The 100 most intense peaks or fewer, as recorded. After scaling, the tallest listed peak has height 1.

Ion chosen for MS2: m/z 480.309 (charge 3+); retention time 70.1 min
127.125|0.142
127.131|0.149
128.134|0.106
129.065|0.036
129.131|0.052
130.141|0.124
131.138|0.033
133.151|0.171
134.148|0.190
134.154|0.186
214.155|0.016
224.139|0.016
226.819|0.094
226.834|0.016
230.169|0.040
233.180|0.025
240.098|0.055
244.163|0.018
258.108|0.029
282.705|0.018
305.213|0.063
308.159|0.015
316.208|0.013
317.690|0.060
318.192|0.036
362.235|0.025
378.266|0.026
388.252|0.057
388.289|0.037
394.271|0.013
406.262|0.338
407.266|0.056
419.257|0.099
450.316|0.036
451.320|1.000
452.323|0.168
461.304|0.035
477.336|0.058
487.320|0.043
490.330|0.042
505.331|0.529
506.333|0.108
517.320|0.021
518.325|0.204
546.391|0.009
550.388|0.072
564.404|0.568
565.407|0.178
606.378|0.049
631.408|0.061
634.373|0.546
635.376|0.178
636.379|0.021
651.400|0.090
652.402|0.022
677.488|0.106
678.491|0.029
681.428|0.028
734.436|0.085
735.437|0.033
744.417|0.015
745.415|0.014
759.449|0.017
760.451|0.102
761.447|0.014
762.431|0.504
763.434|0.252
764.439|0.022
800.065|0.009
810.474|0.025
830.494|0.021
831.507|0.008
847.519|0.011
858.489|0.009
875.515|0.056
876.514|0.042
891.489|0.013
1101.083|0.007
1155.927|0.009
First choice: (+304.21)-TVEQLLK(+304.21)
Posterior probability: 98%
Alternatives: none
Mods: a TMTpro tag on the N-terminus and a TMTpro tag on K7 | Formula: C53[13C]14H117N11[15N]4O18 | Calculated monoisotopic mass: 1437.9052 Da | Intensity explained: 81% | Measured neutral mass: 1437.905 Da | Residues whose order the peaks leave open: none
Explained peaks: 451.320 y1; 564.404 y2; 634.373 b3; 505.331 b2; 762.431 b4; 406.262 b1; 763.434 b4 M+1; 134.148 reporter ion; 134.154 reporter ion; 635.376 b3 M+1; 565.407 y2 M+1; 133.151 reporter ion; 452.323 y1 M+1; 127.131 reporter ion; 127.125 reporter ion; 130.141 reporter ion; 506.333 b2 M+1; 128.134 reporter ion; 677.488 y3; 734.436 a4; 305.213 tag ion; 477.336 a2; 407.266 b1 M+1; 875.515 b5; 240.098 internal EQ-H2O; 129.131 reporter ion; 606.378 a3; 487.320 b2-H2O; 876.514 b5 M+1; 131.138 reporter ion; 735.437 a4 M+1; 258.108 internal EQ; 678.491 y3 M+1; 378.266 a1; 764.439 b4 M+2; 636.379 b3 M+2; 282.705 y2²⁺; 744.417 b4-H2O; 847.519 a5; 858.489 b5-NH3; 546.391 y2-H2O
Another precursor seems to contribute: (+304.21)-NVIEMVK(+304.21) (3+, m/z 480.96): 518.325 b2; 550.388 y2; 631.408 b3; 681.428 y3; 760.451 b4; 810.474 y4; 891.489 b5

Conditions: Proteolysis was carried out with trypsin. Data were collected on Orbitrap Fusion Lumos.